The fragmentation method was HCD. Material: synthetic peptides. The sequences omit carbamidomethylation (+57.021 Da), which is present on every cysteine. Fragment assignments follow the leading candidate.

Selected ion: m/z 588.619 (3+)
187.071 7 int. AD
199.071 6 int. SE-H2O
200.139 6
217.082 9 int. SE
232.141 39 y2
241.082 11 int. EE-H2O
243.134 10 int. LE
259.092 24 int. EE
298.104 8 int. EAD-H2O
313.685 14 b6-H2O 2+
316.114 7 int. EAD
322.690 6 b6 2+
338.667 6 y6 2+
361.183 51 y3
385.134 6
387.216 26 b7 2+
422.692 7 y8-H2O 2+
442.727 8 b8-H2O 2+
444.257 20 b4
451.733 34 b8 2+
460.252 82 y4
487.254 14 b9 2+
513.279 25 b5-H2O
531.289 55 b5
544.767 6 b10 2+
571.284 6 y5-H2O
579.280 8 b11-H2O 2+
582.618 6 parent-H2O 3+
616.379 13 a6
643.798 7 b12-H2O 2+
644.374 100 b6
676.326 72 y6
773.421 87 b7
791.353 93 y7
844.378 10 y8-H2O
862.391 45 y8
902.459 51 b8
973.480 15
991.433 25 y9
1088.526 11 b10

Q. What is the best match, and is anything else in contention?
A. RSSLSLEEADSEVEGR
Confidence in the match: 0.99

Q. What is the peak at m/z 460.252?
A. m/z 460.252 is assigned as y4, that is, the last 4 residues (VEGR), charge 1+.